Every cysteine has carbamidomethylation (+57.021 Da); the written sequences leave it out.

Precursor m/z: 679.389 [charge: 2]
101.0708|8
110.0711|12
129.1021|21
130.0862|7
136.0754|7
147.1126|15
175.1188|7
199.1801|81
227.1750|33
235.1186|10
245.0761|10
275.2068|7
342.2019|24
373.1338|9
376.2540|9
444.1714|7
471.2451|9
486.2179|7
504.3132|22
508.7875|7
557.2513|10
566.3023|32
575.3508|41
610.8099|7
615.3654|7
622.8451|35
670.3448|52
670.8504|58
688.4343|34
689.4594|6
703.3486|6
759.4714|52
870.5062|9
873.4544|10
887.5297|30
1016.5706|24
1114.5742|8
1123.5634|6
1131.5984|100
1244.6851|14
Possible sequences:
* ILDEQAIAGATKK - 99%
Modifications: none; Theoretical neutral mass: 1356.7613 Da; Share of listed intensity explained: 83%; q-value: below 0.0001; Measured neutral mass: 1356.763 Da; Order taken from the database: G9-A10
Assigned peaks:
  101.0708 imm. Q
  129.1021 y1-H2O
  130.0862 y1-NH3
  147.1126 y1
  199.1801 a2
  227.1750 b2
  245.0761 internal DE
  275.2068 y2
  342.2019 b3
  373.1338 internal DEQ
  376.2540 y3
  444.1714 internal DEQA
  471.2451 b4
  486.2179 internal LDEQ
  504.3132 y5
  508.7875 y10++
  566.3023 y11++
  575.3508 y6
  622.8451 y12++
  670.3448 b6
  688.4343 y7
  759.4714 y8
  870.5062 y9-NH3
  887.5297 y9
  1016.5706 y10
  1114.5742 y11-NH3
  1131.5984 y11
  1244.6851 y12

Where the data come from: Digestion: trypsin. Fragmentation by HCD; spectra measured on Orbitrap Exploris 480.